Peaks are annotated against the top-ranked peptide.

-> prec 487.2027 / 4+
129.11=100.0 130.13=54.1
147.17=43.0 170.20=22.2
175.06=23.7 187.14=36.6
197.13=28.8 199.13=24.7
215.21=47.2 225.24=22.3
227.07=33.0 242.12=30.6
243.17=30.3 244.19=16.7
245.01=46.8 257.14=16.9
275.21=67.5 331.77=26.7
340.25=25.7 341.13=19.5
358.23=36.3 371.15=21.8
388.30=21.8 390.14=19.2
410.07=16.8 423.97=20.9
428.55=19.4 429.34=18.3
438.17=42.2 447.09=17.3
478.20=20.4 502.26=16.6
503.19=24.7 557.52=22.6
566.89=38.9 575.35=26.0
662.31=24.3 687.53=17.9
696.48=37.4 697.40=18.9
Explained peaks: 147.17 is y1, 275.21 is y2, 390.14 is y3, 575.35 is y5, 358.23 is b3, 129.11 is y1-H2O, 502.26 is y9-H3PO4 2+, 566.89 is y10-H3PO4 2+, 696.48 is y13-H3PO4 2+, 225.24 is b2-H2O, 340.25 is b3-H2O, 215.21 is a2
Proposed sequence: IEDVGSDEEDDS(ph)GKDKK
Assignment confidence: likely, 65%
Other candidates: IEDVGS(ph)DEEDDSGKDKK (long shot, 30%)
These differ only in where the modification sits.
Observed mass: 1944.782 Da

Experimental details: Species sampled: Mus musculus. The sample: material: spinal cord lysate; extract: SDS-PAGE gel slice, in-gel trypsin digest. Instrument: Orbitrap Fusion Lumos. Fragment m/z values are accurate only to about 0.5.